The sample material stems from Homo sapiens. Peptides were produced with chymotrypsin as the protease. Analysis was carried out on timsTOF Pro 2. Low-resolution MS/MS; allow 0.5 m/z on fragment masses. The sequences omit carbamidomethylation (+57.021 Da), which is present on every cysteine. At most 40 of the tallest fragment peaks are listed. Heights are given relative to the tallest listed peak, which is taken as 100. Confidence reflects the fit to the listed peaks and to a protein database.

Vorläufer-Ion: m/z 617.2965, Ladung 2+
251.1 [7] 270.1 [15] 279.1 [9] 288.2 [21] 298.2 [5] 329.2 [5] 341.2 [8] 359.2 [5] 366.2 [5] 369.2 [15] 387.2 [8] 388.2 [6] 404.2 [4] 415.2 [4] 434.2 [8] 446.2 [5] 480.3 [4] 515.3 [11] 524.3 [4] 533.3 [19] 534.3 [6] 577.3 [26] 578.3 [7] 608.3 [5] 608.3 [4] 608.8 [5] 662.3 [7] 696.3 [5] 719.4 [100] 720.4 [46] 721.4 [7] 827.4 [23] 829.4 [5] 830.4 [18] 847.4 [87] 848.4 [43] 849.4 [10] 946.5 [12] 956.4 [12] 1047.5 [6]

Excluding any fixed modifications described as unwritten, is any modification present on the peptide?
No, there is none to report.

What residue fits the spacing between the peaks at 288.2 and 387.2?
The separation is 99.0, consistent with valine (V) at residue mass 99.1.

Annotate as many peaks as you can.
ion	m/z
y3 +RVC	434.2
y4 +V	533.3
y5 +E	662.3
y6 +G	719.4
y7 +Q	847.4
y8 +V	946.5
y9 +T	1047.5
y9²⁺	524.3
b3 +ADT	288.2
b4 +V	387.2
b9	956.4
y7-H2O	829.4
y7-NH3	830.4
y7-H2O²⁺	415.2
b3-H2O	270.1
b4-H2O	369.2
a4	359.2
b5 or y4-H2O	515.3
parent-H2O²⁺	608.3
y4 13C	534.3
y6 13C	720.4
y7 13C	848.4

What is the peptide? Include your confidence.
ADTVQGEVRVC (confidence 99%)

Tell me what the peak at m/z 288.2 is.
That's b3 at m/z 288.2, in other words the first 3 residues (ADT), charge 1+.

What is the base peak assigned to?
It is y6 at m/z 719.4: the last 6 residues (GEVRVC), charge 1+.

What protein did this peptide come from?
Ketimine reductase mu-crystallin (CRYM, Q14894), residues 178 to 188.